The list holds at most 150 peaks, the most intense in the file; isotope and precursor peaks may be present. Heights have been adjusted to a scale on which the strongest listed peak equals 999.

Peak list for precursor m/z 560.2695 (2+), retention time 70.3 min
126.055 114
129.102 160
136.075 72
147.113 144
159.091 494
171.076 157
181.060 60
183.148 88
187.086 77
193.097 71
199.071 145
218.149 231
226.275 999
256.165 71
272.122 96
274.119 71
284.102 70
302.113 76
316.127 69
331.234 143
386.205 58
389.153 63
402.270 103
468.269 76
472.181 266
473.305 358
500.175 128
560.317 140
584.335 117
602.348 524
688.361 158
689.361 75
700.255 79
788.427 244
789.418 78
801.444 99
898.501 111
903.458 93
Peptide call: ESDWEAALAK
Match probability: 99%
PTMs: none | Elemental formula: C49H74N12O18 | Intensity explained: 55% | Backbone bonds with an ion: 8 of 9 | Source protein: Signal recognition particle subunit SRP68 (CHLRE_06g267100v5, A0A2K3DN40) | Protein positions: 170-179 | Taxon: Chlamydomonas reinhardtii
Peak assignments: 129.10 (y1-H2O), 147.11 (y1), 159.09 (immonium W), 199.07 (b2-H2O), 218.15 (y2), 256.17 (int(AAL)), 272.12 (int(EAA)), 274.12 (int(DW-CO)), 302.11 (int(DW)), 316.13 (int(WE)), 331.23 (y3), 386.21 (y7-NH3++), 402.27 (y4), 473.31 (y5), 500.18 (b4-H2O), 584.34 (y6-H2O), 602.35 (y6), 700.26 (b6-H2O), 788.43 (y7), 903.46 (y8)

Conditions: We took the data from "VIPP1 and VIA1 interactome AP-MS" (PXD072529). Organisms in this study: Synechocystis sp. PCC 6803 and Chlamydomonas reinhardtii. Conditions of this sample: extract: co-immunoprecipitation eluate, in-gel trypsin digest. enzyme=trypsin. Fragmentation mode: HCD.